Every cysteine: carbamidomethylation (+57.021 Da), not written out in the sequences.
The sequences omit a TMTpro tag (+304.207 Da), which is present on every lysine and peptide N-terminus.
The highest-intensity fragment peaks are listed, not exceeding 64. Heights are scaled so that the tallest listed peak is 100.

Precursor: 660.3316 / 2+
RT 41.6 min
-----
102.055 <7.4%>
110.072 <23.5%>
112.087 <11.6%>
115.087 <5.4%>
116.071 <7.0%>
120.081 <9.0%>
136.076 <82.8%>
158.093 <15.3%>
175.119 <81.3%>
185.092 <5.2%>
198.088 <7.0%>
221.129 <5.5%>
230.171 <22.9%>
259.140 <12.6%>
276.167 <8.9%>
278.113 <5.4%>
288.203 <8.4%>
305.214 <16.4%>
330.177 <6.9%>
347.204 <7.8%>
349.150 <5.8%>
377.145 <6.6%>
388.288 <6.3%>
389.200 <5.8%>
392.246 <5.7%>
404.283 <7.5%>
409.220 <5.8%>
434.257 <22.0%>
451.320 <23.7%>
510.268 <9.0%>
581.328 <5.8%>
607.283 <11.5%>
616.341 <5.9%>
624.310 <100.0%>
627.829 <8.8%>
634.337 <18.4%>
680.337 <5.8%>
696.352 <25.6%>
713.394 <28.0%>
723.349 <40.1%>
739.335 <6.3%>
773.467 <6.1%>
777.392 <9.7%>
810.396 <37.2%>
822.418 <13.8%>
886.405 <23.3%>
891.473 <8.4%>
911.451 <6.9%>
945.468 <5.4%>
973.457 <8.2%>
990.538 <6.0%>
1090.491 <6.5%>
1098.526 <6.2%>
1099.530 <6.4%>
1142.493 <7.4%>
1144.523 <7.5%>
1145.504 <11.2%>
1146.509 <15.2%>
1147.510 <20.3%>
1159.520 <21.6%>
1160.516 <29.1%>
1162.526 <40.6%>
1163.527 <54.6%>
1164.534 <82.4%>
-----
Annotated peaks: Imm-E (102.055); Imm-R-NH3 (112.087); Imm-F (120.081); Imm-Y (136.076); y1-NH3 (158.093); y1 (175.119); y2-NH3 (259.140); y2 (276.167); internal NY (278.113); tag ion (305.214); y3-NH3 (330.177); y3 (347.204); internal NYA (349.150); internal FDN (377.145); b1 (434.257); y4 (510.268); b2 (581.328); y5-NH3 (607.283); y5 (624.310); b3 (696.352); y6 (739.335); b4 (810.396); y7 (886.405); a5 (945.468); b5 (973.457)
Match: EFDNYATR
Match confidence: very strong
Modified residues: only the fixed ones
Chemical formula: C52[13C]7H87N13[15N]2O19
Calculated monoisotopic mass: 1318.6478 Da
Bonds covered: 7 of 7
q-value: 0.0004
Observed mass: 1318.649 Da
Stretches of unproven order: none

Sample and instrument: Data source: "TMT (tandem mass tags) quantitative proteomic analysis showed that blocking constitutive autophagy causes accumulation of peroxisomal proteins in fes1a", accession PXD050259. Sample organism: Arabidopsis thaliana. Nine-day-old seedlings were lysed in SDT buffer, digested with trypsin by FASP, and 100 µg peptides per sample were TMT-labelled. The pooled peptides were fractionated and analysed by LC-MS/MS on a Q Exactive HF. Sample details: material: seedlings; medium: MS solid medium. The proteins had been digested by trypsin. How were the spectra acquired? On Q Exactive HF, using HCD.